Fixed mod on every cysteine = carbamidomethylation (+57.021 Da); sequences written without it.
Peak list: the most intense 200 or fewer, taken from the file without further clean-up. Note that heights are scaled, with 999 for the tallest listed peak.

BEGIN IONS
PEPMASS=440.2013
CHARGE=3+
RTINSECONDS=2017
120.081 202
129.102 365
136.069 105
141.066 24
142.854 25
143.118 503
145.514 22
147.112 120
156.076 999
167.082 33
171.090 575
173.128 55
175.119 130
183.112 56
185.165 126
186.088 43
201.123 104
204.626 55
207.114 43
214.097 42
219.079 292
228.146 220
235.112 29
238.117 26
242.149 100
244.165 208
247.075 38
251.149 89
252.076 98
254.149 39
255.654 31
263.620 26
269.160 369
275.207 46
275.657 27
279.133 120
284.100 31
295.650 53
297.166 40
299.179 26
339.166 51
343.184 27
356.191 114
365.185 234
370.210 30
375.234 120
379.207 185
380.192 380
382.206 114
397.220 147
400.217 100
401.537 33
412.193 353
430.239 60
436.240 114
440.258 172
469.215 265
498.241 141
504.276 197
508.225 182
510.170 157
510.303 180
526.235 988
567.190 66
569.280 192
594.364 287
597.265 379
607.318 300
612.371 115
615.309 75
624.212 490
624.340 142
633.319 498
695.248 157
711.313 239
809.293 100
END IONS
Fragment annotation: 156.08 y1 +H; 269.16 y2 +L; 397.22 y3 +Q; 510.30 y4 +I; 255.65 y4^2; 624.34 y5 +N; 228.15 b2 +RA; 510.17 b4 +S(+79.97)D; 567.19 b5 +G; 284.10 b5^2; 624.21 b6 +G; 695.25 b7 +A; 809.29 b8 +N; 251.15 y2-H2O; 379.21 y3-H2O; 380.19 y3-NH3; 607.32 y5-NH3; 297.17 b3-H3PO4; 412.19 b4-H3PO4; 247.08 b4-NH3^2; 469.22 b5-H3PO4; 235.11 b5-H3PO4^2; 526.24 b6-H3PO4; 263.62 b6-H3PO4^2; 597.27 b7-H3PO4; 711.31 b8-H3PO4; 186.09 int. AN; 242.15 int. IQ; 356.19 int. NIQ
Candidates, best first:
1) RAS(+79.97)DGGANIQLH: 0.99
PTMs: phosphorylation on S3; Elemental formula: C50H84N19O21P; Theoretical neutral mass: 1317.5827 Da; Error: -0.5 ppm; Observed mass: 1317.582 Da; Specificity: one end was not made by the enzyme

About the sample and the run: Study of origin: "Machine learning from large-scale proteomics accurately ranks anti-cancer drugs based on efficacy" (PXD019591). Sample species: Homo sapiens. The sample: material: cancer cell line. enzyme=trypsin. Acquisition instrument: Q Exactive Plus.